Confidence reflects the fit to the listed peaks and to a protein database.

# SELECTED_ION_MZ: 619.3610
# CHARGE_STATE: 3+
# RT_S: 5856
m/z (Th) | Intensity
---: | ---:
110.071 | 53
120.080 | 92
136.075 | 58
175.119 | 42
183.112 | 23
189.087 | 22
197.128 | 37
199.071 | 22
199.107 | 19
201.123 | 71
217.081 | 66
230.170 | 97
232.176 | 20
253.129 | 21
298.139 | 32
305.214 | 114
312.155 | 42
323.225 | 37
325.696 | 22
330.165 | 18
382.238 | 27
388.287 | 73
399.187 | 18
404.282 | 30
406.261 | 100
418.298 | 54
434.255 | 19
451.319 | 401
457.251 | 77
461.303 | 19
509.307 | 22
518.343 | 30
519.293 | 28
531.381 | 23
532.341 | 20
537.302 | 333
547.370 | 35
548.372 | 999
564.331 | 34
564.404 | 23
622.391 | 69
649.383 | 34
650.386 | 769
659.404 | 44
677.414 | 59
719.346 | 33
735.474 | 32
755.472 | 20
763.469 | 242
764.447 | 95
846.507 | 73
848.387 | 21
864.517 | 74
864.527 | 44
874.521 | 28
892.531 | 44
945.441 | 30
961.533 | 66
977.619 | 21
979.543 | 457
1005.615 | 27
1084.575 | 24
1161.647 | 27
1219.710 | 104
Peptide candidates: {"(tmtpro)-TMLLTDISEPK(tmtpro)": "99%"}
Backbone bonds with an ion: 10 of 10; Precursor neutral mass: 1855.061 Da; Order not fixed by the main ion series: none
Annotation:
183.11: internal-IS-H2O
189.09: internal-TD-CO
199.07: internal-TD-H2O
201.12: internal-IS
217.08: internal-TD
305.21: tag ion
312.16: internal-LTD-H2O
330.17: internal-LTD
406.26: b1
451.32: y1
509.31: a2
519.29: b2-H2O
537.30: b2
548.37: y2
622.39: a3
650.39: b3
659.40: y3-H2O
677.41: y3
735.47: a4
763.47: b4
764.45: y4
846.51: b5-H2O
864.52: b5
961.53: b6-H2O
979.54: b6
1161.65: b8-H2O

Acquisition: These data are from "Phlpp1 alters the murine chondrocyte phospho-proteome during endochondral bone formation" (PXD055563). Sample: Mus musculus. Experimental condition: material: chondrocytes; extract: total protein (unenriched); fraction: 10. Digestion of the proteins employed trypsin. Spectrometer: Orbitrap Fusion Lumos.